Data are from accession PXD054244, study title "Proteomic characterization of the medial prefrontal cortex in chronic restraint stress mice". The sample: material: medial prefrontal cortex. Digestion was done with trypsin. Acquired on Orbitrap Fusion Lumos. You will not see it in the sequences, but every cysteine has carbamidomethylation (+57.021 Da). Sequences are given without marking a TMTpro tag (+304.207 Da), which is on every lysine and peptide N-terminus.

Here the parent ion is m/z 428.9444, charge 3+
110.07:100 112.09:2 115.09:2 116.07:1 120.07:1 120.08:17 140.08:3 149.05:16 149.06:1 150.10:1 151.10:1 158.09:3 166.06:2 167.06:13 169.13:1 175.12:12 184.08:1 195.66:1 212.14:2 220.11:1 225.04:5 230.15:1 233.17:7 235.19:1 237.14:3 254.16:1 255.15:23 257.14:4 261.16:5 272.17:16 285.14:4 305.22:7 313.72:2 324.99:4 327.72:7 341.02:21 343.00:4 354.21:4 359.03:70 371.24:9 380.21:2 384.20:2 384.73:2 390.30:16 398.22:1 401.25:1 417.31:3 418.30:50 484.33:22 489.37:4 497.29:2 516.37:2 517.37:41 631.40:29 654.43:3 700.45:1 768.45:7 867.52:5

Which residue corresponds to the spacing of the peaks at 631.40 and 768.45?
The two peaks differ by 137.05; this matches histidine (H), residue mass 137.06.

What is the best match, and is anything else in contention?
IVHFIVPR (confidence 99%)

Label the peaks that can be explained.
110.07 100 imm(H)
112.09 2 imm(R-NH3)
115.09 2 ?
116.07 1 ?
120.07 1 ?
120.08 17 imm(F)
140.08 3 ?
149.05 16 ?
149.06 1 ?
150.10 1 ?
151.10 1 ?
158.09 3 y1-NH3
166.06 2 ?
167.06 13 ?
169.13 1 ?
175.12 12 y1
184.08 1 ?
195.66 1 ?
212.14 2 ?
220.11 1 ?
225.04 5 ?
230.15 1 ?
233.17 7 int(FI-CO)
235.19 1 ?
237.14 3 int(VH)
254.16 1 y2-H2O
255.15 23 y2-NH3
257.14 4 ?
261.16 5 int(FI)
272.17 16 y2
285.14 4 int(HF)
305.22 7 tag ion
313.72 2 ?
324.99 4 ?
327.72 7 b3^2+
341.02 21 ?
343.00 4 ?
354.21 4 y3-NH3
359.03 70 ?
371.24 9 y3
380.21 2 ?
384.20 2 int(VHF)
384.73 2 y6^2+
390.30 16 a1
398.22 1 int(HFI)
401.25 1 b4^2+
417.31 3 ?
418.30 50 b1
484.33 22 y4
489.37 4 a2
497.29 2 int(VHFI)
516.37 2 ?
517.37 41 b2
631.40 29 y5
654.43 3 b3
700.45 1 ?
768.45 7 y6
867.52 5 y7

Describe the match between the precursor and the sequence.
The error is +5.8 ppm relative to the theoretical m/z of 428.9419.

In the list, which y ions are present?
y1, y2, y3, y4, y5, y6 and y7.

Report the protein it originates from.
Phosphatidylinositol-3,5-bisphosphate 3-phosphatase MTMR6 (Mtmr6, Q8VE11), residues 77 to 84.

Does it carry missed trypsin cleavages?
Zero.